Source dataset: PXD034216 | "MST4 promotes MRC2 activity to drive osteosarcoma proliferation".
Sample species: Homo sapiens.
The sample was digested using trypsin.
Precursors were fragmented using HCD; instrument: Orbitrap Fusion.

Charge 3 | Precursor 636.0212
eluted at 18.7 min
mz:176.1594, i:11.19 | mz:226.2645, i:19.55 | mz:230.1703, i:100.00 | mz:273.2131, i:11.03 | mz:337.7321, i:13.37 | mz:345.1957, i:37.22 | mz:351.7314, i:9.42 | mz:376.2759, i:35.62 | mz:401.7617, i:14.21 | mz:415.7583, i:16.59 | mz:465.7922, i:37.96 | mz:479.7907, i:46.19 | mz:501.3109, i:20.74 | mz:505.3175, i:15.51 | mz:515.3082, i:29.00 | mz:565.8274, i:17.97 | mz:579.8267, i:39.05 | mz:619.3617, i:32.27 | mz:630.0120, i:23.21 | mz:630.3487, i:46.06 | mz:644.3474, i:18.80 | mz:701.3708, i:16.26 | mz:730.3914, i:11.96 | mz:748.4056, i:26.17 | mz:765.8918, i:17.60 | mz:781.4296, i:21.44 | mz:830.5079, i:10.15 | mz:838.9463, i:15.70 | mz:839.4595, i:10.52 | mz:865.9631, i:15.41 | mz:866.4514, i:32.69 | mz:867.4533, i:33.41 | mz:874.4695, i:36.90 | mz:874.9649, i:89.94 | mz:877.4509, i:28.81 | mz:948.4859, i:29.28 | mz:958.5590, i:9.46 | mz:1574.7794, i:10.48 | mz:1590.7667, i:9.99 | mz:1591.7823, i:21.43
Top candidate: (tmt)-DK(tmt)QQAEENEK(tmt), probability 99%
Elemental formula: C72[13C]12H139N18[15N]3O28
Error: +0.3 ppm
Share of listed intensity explained: 59%
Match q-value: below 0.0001
From protein: Raftlin (RFTN1, Q14699)
Protein positions: 470-479
Precursor neutral mass: 1905.042 Da
Assignments:
230.1703: cleaved tag
479.7907: b4^2
630.3487: prec-NH3^3
579.8267: b6^2
345.1957: b1
376.2759: y1
619.3617: y3
948.4859: y6
515.3082: b5^2
877.4509: y5
748.4056: y4
630.0120: prec-H2O^3
781.4296: y9^2
644.3474: b7^2
765.8918: b9^2
415.7583: b3^2
701.3708: b8^2
505.3175: y2
730.3914: y4-H2O
830.5079: b3
958.5590: b4
351.7314: b2^2